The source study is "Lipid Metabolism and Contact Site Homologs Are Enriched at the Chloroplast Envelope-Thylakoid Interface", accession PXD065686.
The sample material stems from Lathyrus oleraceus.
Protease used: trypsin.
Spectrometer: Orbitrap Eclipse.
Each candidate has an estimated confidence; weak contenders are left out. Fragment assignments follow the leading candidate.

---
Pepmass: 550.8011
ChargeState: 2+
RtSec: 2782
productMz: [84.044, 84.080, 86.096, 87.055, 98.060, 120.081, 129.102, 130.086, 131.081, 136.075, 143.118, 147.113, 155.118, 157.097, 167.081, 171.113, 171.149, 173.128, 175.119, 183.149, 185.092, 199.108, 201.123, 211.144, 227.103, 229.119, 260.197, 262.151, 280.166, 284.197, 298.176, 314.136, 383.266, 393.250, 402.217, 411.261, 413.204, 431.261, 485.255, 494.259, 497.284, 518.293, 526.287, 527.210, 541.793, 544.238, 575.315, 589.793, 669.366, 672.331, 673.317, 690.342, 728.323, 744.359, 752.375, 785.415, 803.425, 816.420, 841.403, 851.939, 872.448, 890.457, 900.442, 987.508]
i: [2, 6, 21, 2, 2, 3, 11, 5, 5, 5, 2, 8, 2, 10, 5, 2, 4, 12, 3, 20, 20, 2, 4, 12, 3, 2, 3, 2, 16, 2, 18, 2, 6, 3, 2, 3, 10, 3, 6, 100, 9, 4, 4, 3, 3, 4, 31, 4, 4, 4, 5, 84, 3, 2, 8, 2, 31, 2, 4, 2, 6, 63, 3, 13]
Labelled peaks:
mz,ion
147.113,y1 +K
260.197,y2 +L
431.261,y4 +GN
518.293,y5 +S
575.315,y6 +G
690.342,y7 +N[Deamidated]
803.425,y8 +I
402.217,y8(2+)
890.457,y9 +S
987.508,y10 +P
494.259,y10(2+)
211.144,b2 +LP
298.176,b3 +S
411.261,b4 +I
526.287,b5 +N[Deamidated]
841.403,b9
129.102,y1-H2O
130.086,y1-NH3
672.331,y7-H2O
673.317,y7-NH3
785.415,y8-H2O
872.448,y9-H2O
485.255,y10-H2O(2+)
280.166,b3-H2O
393.250,b4-H2O
183.149,a2
383.266,a4
541.793,prec-H2O(2+)
157.097,internal PS-CO
167.081,internal PS-H2O
173.128,internal SI-CO
185.092,internal PS
201.123,internal SI
229.119,internal IN[Deamidated]
413.204,internal PSIN[Deamidated]
84.080,Imm-K-NH3
86.096,Imm-L/I
87.055,Imm-N
Call: LPSIN[Deamidated]GSGNLK, 99%
Formula: C47H81N13O17
Mass error: +0.3 ppm
From protein: Myelin-associated oligodendrocyte basic protein (KIW84_030383, A0A9D5ATV1)
Organism: Pisum sativum
Residues the ladder does not order: G8-N9